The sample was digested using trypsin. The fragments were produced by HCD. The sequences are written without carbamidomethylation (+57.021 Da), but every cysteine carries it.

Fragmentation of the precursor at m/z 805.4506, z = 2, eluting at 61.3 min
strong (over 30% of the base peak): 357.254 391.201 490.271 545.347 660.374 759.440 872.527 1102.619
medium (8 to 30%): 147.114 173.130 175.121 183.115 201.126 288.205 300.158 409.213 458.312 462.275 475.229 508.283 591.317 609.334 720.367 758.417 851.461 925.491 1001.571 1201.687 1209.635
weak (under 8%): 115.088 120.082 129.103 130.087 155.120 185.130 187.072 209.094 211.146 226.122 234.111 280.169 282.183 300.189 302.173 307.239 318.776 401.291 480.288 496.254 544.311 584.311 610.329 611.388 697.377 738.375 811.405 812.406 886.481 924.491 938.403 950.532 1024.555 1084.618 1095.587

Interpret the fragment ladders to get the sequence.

A neutral mass of 1608.887 Da follows from the precursor at m/z 805.4506 with charge 2+.

Here is the y series, read from the C-terminus and starting from water plus a proton (19.018):
y1 175.121: +156.103 = R
y2 288.205: +113.084 = L/I
y3 401.291: +113.086 = L/I
y4 458.312: +57.021 = G
y5 545.347: +87.035 = S
y6 660.374: +115.027 = D
y7 759.440: +99.066 = V
y8 872.527: +113.087 = L/I
y9 1001.571: +129.044 = E
y10 1102.619: +101.048 = T
y11 1201.687: +99.068 = V
How far from the last y ion to MH+? 408.21 = residues left unassigned

Take a proton (1.007) as the start and read the b series from the N-terminus:
b2 209.094: +208.087 = a gap, perhaps A + H
b4 409.213: +200.119 = a gap, perhaps L/I + S, or T + V
b5 508.283: +99.070 = V
b6 609.334: +101.051 = T
b7 738.375: +129.041 = E
b8 851.461: +113.086 = L/I
b9 950.532: +99.071 = V

Together the steps give {208.087}{200.119}VTELVDSGLLR, with each open stretch written as its mass. Mass does not tell L from I, so L stands for either.

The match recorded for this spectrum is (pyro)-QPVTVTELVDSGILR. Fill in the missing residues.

Gap 208.087 -> (pyro)-QP (208.085)
Gap 200.119 -> VT (200.116)
Peptide mass: 1608.872 Da (calculated).

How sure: high, 99%
Labelled peaks: 173.130: int VT-CO, 175.121: y1, 183.115: int VT-H2O, 201.126: int VT, 209.094: b2, 280.169: a3, 288.205: y2, 302.173: int TVT, 391.201: b4-H2O, 401.291: y3, 409.213: b4, 458.312: y4, 480.288: a5, 490.271: b5-H2O, 508.283: b5, 545.347: y5, 591.317: b6-H2O, 609.334: b6, 660.374: y6, 720.367: b7-H2O, 738.375: b7, 759.440: y7, 851.461: b8, 872.527: y8, 950.532: b9, 1001.571: y9, 1084.618: y10-H2O, 1102.619: y10, 1201.687: y11